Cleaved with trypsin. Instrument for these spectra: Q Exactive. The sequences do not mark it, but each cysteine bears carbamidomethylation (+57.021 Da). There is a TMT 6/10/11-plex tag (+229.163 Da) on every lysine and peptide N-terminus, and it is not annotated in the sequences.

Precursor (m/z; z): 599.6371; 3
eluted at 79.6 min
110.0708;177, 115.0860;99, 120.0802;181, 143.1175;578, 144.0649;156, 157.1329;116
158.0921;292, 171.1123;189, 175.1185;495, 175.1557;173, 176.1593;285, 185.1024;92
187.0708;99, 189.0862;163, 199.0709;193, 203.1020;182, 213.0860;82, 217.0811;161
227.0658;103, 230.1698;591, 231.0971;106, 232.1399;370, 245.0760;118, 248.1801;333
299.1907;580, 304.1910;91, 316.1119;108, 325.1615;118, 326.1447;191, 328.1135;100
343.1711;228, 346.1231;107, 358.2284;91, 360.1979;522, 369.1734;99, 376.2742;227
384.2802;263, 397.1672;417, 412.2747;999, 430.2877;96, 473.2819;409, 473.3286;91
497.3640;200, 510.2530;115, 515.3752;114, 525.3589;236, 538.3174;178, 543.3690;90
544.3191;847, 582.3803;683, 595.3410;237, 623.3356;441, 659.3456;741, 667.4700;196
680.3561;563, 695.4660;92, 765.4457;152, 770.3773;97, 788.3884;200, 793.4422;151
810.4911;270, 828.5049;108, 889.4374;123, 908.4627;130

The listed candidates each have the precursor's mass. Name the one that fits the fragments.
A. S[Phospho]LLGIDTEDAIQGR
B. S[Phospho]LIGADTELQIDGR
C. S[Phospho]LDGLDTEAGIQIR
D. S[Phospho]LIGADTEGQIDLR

A
Totals of matched b and y ions: 14 for A, 6 for B, 3 for C and 5 for D.

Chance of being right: 99%
Interpreted peaks: 175.12 = y1, 232.14 = y2, 360.20 = y3, 473.28 = y4, 544.32 = y5, 659.35 = y6, 788.39 = y7, 889.44 = y8, 397.17 = b1, 510.25 = b2, 623.34 = b3, 680.36 = b4, 793.44 = b5, 908.46 = b6, 158.09 = y1-NH3, 343.17 = y3-NH3, 770.38 = y7-H2O, 412.27 = b2-H3PO4, 525.36 = b3-H3PO4, 582.38 = b4-H3PO4, 695.47 = b5-H3PO4, 810.49 = b6-H3PO4, 369.17 = a1, 595.34 = a3, 765.45 = a5, 143.12 = LG-CO internal, 171.11 = LG internal, 187.07 = DA internal, 189.09 = DT-CO internal, 199.07 = DT-H2O internal, 203.10 = TE-CO internal, 213.09 = TE-H2O internal, 217.08 = DT internal, 227.07 = ED-H2O internal, 231.10 = TE internal, 245.08 = ED internal, 316.11 = EDA internal, 328.11 = DTE-H2O internal, 346.12 = DTE internal, 230.17 = tag ion